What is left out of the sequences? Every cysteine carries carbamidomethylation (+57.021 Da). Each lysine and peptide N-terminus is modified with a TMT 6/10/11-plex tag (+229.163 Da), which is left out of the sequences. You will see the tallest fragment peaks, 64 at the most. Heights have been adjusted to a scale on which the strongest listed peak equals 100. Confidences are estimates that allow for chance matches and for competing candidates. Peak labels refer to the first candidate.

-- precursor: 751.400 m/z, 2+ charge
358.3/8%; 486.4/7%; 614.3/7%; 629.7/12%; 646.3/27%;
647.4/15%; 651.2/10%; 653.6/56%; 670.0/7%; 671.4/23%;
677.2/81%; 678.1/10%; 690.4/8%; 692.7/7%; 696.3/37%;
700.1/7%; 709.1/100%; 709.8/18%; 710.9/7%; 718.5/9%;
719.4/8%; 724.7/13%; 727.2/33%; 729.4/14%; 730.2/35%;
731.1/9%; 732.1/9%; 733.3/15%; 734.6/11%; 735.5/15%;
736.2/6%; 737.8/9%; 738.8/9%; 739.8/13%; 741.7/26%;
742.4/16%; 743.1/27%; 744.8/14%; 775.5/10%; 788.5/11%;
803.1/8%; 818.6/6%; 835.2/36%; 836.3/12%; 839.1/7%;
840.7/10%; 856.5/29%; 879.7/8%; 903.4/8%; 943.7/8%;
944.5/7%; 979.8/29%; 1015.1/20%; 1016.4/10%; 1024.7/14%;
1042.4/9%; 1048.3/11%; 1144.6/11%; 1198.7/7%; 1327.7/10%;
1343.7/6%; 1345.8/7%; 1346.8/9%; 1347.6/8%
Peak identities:
y5: 646.3
y6 +E: 775.5
y7 +Q: 903.4
y9 +QL: 1144.6
b1 +Q: 358.3
b2 +Q: 486.4
b4 +LQ: 727.2
b5 +E: 856.5
b6 +W: 1042.4
b8 +GV: 1198.7
b9 +E: 1327.7
b6-H2O: 1024.7
precursor-H2O²⁺: 742.4
y5 iso1: 647.4
Sequence: QQLQEWGVER (confidence 99%)
Calculated monoisotopic mass: 1500.7888 Da; Intensity explained: 19%; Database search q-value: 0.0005; Protein: Sedoheptulokinase (Shpk, A6HGI8); Location: 415-424; Protein's organism: Rattus norvegicus; Neutral mass: 1500.785 Da

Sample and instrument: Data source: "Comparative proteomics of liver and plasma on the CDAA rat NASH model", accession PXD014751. The sample was taken from Rattus norvegicus. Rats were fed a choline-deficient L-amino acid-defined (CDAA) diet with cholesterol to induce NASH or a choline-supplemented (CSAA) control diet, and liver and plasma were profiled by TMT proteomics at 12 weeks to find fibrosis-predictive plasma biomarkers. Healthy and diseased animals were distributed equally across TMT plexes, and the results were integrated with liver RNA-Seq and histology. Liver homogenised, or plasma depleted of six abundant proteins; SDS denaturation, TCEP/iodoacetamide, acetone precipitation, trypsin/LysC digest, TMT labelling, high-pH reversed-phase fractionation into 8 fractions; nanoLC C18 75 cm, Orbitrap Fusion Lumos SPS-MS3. The sample: strain: Han Wistar (RjHan:WI); time: 12 weeks on diet; diet: CDAA and CSAA animals mixed in one TMT plex. The peptides result from digestion with trypsin. Spectra were recorded on Orbitrap Fusion Lumos using CID fragmentation. MS2 resolution: low (0.5 m/z tolerance).